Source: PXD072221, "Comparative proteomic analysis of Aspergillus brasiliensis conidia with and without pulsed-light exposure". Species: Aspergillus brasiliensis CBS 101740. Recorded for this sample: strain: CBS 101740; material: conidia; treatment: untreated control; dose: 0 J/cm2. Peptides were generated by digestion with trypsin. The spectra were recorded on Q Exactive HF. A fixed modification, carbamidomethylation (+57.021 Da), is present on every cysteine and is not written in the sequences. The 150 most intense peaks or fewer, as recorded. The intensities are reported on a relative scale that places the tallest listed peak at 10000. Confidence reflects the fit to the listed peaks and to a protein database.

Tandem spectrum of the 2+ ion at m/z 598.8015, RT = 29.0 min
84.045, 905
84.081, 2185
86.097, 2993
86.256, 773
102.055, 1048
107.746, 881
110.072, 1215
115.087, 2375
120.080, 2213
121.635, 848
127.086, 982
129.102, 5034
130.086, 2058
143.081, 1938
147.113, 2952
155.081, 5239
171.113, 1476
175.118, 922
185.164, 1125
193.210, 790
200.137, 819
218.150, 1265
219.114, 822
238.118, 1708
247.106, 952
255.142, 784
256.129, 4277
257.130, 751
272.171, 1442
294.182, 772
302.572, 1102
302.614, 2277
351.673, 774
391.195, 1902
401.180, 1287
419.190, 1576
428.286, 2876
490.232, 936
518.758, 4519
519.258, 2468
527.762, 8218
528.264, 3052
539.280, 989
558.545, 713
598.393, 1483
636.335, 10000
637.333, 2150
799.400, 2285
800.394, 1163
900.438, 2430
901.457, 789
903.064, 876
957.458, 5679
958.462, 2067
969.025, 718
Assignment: AAPGTYPSSAFK 99%
Intensity explained: 72%
Bonds covered: 8 of 11
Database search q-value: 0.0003
Protein: RNA polymerase II degradation factor 1 (ASPBRDRAFT_117017, A0A1L9UWI9)
Residues: 396-407
Measured neutral mass: 1195.588 Da
Fragment ions:
y1: 147.113
y2: 294.182
y5: 539.280
y6: 636.335
y7: 799.400
y8: 900.438
y9: 957.458
y10++: 527.762
b2: 143.081
y1-H2O: 129.102
y1-NH3: 130.086
y7-H2O++: 391.195
y10-H2O++: 518.758
a2: 115.087
internal PG-CO: 127.086
internal PG: 155.081
internal AF: 219.114
internal PGT-H2O: 238.118
internal PGT: 256.129
internal PGTY: 419.190
internal PSSAF: 490.232
imm K-NH3: 84.081
imm F: 120.080
internal PGT M+1: 257.130
y10-H2O++ M+1: 519.258
y10++ M+1: 528.264
y6 M+1: 637.333
y9 M+1: 958.462